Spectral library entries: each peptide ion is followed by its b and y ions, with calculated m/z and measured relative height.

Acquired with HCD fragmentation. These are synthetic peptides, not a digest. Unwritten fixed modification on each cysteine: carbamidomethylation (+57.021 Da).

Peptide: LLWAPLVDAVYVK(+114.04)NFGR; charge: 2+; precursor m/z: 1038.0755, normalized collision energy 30
175.119 3 y1
227.175 15 b2
232.140 3 y2
379.209 4 y3
413.255 52 b3
484.292 43 b4
493.252 11 y4
581.345 4 b5
691.365 4 y11(2+)
694.429 5 b6
735.390 16 y5
793.497 7 b7
796.433 76 y13(2+)
831.952 25 y14(2+)
834.458 14 y6
908.524 1 b8
924.991 7 y15(2+)
979.561 2 b9
981.533 2 y16(2+)
997.521 42 y7
1078.630 2 b10
1096.590 20 y8
1167.627 22 y9
1282.654 50 y10
1381.722 22 y11
1494.806 8 y12
1591.859 100 y13
1662.896 10 y14
1848.976 2 y15

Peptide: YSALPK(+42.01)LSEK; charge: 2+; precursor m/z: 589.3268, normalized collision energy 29
147.113 16 y1
251.103 10 b2
322.140 22 b3
363.187 2 y3
372.219 14 y6(2+)
428.761 3 y7(2+)
435.224 3 b4
464.279 2 y8(2+)
476.271 2 y4
646.377 2 y5
743.430 100 y6
856.514 12 y7
927.551 20 y8
1014.583 14 y9

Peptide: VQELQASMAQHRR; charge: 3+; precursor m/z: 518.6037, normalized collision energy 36
175.119 44 y1
228.134 40 b2
357.177 5 b3
443.227 9 y7(2+)
478.746 21 y8(2+)
542.775 28 y9(2+)
599.317 47 y10(2+)
663.838 100 y11(2+)
727.868 21 y12(2+)
798.415 3 y6

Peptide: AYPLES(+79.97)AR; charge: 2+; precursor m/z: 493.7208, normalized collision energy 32
175.119 18 y1
235.108 15 b2
246.156 21 y2
328.144 2 y5(2+)
376.671 100 y6(2+)
413.154 5 y3
458.202 2 y7(2+)
542.197 10 y4
752.334 36 y6

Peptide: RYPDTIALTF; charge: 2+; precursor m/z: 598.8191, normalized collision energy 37
166.086 51 y1
267.134 41 y2
317.153 4 b5(2+)
320.172 4 b2
373.695 4 b6(2+)
409.214 2 b7(2+)
516.280 2 b9(2+)
532.251 32 b4
633.299 62 b5
746.383 42 b6
817.420 100 b7
930.504 34 b8
1031.552 3 b9